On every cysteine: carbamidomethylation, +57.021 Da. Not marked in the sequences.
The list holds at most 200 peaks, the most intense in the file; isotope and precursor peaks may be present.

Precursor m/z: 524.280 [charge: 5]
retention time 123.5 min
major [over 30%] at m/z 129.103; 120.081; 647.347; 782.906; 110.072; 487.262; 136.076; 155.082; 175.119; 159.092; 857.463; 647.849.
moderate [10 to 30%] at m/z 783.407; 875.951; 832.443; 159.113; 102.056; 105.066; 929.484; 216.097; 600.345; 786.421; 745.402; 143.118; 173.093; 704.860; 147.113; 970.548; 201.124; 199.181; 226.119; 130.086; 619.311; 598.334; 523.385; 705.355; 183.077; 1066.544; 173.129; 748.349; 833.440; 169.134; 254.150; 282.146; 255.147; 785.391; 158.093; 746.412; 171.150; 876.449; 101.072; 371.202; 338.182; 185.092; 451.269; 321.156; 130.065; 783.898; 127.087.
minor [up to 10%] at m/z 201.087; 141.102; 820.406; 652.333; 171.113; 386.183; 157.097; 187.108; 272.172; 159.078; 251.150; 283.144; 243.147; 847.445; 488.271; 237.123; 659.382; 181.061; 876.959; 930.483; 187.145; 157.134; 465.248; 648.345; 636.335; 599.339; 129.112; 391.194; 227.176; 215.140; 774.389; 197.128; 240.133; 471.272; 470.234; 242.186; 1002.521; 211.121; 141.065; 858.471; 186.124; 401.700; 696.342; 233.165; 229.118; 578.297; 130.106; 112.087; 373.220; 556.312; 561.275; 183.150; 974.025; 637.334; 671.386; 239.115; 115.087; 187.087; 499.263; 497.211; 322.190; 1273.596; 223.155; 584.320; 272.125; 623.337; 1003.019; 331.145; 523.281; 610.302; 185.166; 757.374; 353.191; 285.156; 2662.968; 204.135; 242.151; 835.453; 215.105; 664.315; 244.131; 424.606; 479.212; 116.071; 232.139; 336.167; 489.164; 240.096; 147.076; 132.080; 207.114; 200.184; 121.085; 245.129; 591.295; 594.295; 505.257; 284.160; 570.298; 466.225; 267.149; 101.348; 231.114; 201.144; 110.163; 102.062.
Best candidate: EAVANKGPVSVGVDARHPSFFLYR picked at isotope +1
Confidence: highly likely
Bonds covered: 15 of 23; Organism: Homo sapiens; Residues the ladder does not order: E1-A2, V3-K6, P8-V9, S10-V11, G12-V13, A15-R16
Ion assignments: 102.056 [a1], 110.072 [imm H], 112.087 [imm R-NH3], 120.081 [imm F], 121.085 [imm F iso1], 127.087 [int GP-CO], 129.103 [int VG-CO], 129.112 [imm R], 136.076 [imm Y], 143.118 [int AV-CO], 155.082 [int GP], 157.097 [int VG], 158.093 [y1-NH3], 159.113 [int VS-CO], 169.134 [int PV-CO], 171.113 [int AV], 173.093 [a2], 175.119 [y1], 183.077 [b2-H2O], 185.092 [int PS], 186.124 [int KG], 187.108 [int VS], 197.128 [int PV], 201.087 [b2], 226.119 [int SVG-H2O], 242.151 [int AVA], 243.147 [int NK], 244.131 [int SVG], 254.150 [int GPV], 272.125 [int GVD], 282.146 [b3-H2O], 284.160 [int PVS], 285.156 [int VAN], 321.156 [y2-NH3], 338.182 [y2], 371.202 [int ANKG], 451.269 [y3], 465.248 [y7++], 598.334 [y4], 599.339 [y4 iso1], 647.347 [y10++], 647.849 [y10++ iso1], 648.345 [y10++ iso2], 652.333 [b7-H2O], 696.342 [y11-NH3++], 704.860 [y11++], 745.402 [y5], 746.412 [y5 iso1], 774.389 [y13-NH3++], 782.906 [y13++], 783.407 [y13++ iso1], 832.443 [y6], 833.440 [y6 iso1], 835.453 [b17-H2O++], 875.951 [y15++], 876.449 [y15++ iso1], 929.484 [y7], 930.483 [y7 iso1], 974.025 [y17++], 1002.521 [y18++], 1003.019 [y18++ iso1], 1066.544 [y8]

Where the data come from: Sample organism: Homo sapiens. Protein digestion was performed with trypsin. For these spectra the fragmentation method was HCD.